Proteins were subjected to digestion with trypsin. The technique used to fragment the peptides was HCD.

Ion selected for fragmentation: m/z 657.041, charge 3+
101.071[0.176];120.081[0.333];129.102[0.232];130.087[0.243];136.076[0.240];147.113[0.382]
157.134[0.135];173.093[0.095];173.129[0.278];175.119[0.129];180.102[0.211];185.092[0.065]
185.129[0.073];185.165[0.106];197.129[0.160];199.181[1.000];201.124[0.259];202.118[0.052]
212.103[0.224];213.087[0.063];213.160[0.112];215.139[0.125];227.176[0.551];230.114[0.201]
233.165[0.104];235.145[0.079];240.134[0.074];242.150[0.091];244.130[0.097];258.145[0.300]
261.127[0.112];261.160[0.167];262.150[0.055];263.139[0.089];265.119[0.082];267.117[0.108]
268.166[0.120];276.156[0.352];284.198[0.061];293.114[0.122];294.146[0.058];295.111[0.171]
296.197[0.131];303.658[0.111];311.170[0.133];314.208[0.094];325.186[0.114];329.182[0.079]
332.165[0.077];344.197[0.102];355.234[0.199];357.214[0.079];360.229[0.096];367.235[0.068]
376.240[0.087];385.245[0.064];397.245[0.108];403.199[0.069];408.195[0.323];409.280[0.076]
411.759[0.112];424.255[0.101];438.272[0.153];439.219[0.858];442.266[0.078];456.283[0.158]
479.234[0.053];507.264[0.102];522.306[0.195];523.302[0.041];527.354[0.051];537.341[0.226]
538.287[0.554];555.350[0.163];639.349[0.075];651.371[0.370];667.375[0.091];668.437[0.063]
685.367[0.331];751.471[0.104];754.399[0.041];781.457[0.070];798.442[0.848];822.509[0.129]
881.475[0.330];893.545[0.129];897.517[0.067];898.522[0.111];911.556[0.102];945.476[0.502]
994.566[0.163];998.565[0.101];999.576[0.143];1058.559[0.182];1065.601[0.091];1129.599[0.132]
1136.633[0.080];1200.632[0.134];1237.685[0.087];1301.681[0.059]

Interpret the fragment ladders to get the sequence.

The precursor sits at m/z 657.041 with charge 3+, so the neutral mass is 1968.101 Da.

Reading from the C-terminal end, the y series starts at water plus a proton (19.018):
y1 147.113: +128.095 = K
y2 276.156: +129.043 = E
y3 439.219: +163.063 = Y
y4 538.287: +99.068 = V
y5 651.371: +113.084 = L/I
y6 798.442: +147.071 = F
y7 945.476: +147.034 = M(+15.99)
y8 1058.559: +113.083 = L/I
y9 1129.599: +71.040 = A
y10 1200.632: +71.033 = A
y11 1301.681: +101.049 = T
Delta mass, final y ion to intact peptide (MH+): 667.43 = a stretch of undetermined residues

The b series goes from the N-terminus, and its starting value is a proton (1.007):
b2 227.176: +226.169 = possibly L/I + L/I
b3 355.234: +128.058 = Q
b4 456.283: +101.049 = T
b5 555.350: +99.067 = V
b6 668.437: +113.087 = L/I
b? 911.556: +243.119 = a mass that would fit D + K, or G + W, or R + S

Together the steps give (226.169 Da)QTVLTAALM(+15.99)FLVYEK, with each open stretch written as its mass. L stands for leucine or isoleucine, which have the same mass.

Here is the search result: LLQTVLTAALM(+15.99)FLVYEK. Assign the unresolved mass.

- LL: calculated 226.168, observed 226.169
The peptide's calculated mass is 1968.101 Da.

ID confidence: high, 99%
Matched peaks:
a2 199.181
y3 439.219
y6 798.442
y4 538.287
b2 227.176
y7 945.476
y1 147.113
y5 651.371
y2 276.156
immonium F 120.081
y7-64 881.475
int LM(+15.99)F 408.195
y2-18 258.145
int TV-28 173.129
int TV 201.124
y1-17 130.087
immonium Y 136.076
y1-18 129.102
b5-18 537.341
int QT-18 212.103
int QT 230.114
b3 355.234
y8 1058.559
immonium Q 101.071
int M(+15.99)F 295.111
int FL 261.160
y8-64 994.566
b5 555.350
int LT-18 197.129
b4 456.283
b4-18 438.272
int AL-28 157.134
y10 1200.632
int QTV-18 311.170
y9 1129.599
int TVL-18 296.197
b9-18 893.545
b8-18 822.509
int LT 215.139
int YE 293.114
int VL 213.160
int LM(+15.99) 261.127
int M(+15.99)F-28 267.117
int VL-28 185.165
b7-18 751.471
int FL-28 233.165
int M(+15.99)FLV 507.264
b9 911.556
int TAA 244.130
int FLV 360.229
int TA 173.093
int TVL 314.208
y9-64 1065.601
int LQ 242.150
int VY 263.139
y11-64 1237.685
int YE-28 265.119
y10-64 1136.633
int LTAA 357.214
int VY-28 235.145
int QTV 329.182
int LQTV 442.266
int ALM(+15.99) 332.165
int AL 185.129
int AALM(+15.99) 403.199
int VLTA 385.245
b6 668.437
y11 1301.681
int ALM(+15.99)F 479.234
int QT-28 202.118
a5 527.354